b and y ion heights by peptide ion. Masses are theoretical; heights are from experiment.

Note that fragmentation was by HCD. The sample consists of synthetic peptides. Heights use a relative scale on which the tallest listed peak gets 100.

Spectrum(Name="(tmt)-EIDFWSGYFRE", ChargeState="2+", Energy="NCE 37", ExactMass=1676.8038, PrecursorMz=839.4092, m_z=[359.213,451.230,472.297,587.324,614.293,671.315,734.392,758.347,765.883,920.472,944.426,1007.504,1064.525,1091.495,1206.521,1227.588,1319.605,1374.657], intensity=[44,7,14,94,5,9,40,14,10,17,14,13,41,100,24,15,33,7], assignment=["b1","y3","b2","b3","y4","y5","b4","y6","b10^2","b5","y7","b6","b7","y8","y9","b8","y10","b9"])

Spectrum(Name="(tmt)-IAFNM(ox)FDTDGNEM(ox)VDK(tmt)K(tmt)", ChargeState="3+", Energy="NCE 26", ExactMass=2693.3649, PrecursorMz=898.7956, m_z=[343.254,367.270,376.276,414.291,561.360,697.889,805.927,863.440,1084.533,1176.566,1300.608], intensity=[27,100,18,18,9,64,36,9,18,18,18], assignment=["b1","y2^2","y1","b2","b3","y8^2","y10^2","y11^2","b7","y16^2","b9"])

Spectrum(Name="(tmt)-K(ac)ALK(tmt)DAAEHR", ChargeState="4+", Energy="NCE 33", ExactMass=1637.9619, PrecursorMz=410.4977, m_z=[156.593,175.119,200.642,221.114,236.160,256.632,292.151,292.702,312.178,314.556,349.664,352.899,400.276,441.220,443.271,471.313,512.258,528.293,528.845,564.363,583.295,584.397,584.835,599.882,620.354,698.322], intensity=[6,24,18,2,7,10,8,2,43,8,3,6,51,34,3,95,39,32,100,30,17,2,5,12,2,18], assignment=["y2^2","y1","b1^2","y3^2","b2^2","y4^2","y5^2","b3^2","y2","b4^3","y6^2","b5^3","b1","y3","b8^3","b2","y4","y7^2","b5^2","b6^2","y5","b3","y8^2","b7^2","y9^2","y6"])

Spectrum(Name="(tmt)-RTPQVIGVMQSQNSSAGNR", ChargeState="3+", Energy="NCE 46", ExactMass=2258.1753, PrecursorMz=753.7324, m_z=[175.119,289.162,292.690,346.183,356.719,386.271,406.253,417.220,462.795,491.306,504.252,540.840,584.372,591.284,606.360,670.390,705.327,712.430,811.499,833.386,920.418,981.604,1048.477,1179.517], intensity=[78,7,9,20,100,32,52,23,24,95,18,35,14,34,13,8,28,39,23,10,26,35,18,9], assignment=["y1","y2","b3^2","y3","b4^2","b1","b5^2","y4","b6^2","b7^2","y5","b8^2","b3","y6","b9^2","b10^2","y7","b4","b5","y8","y9","b7","y10","y11"])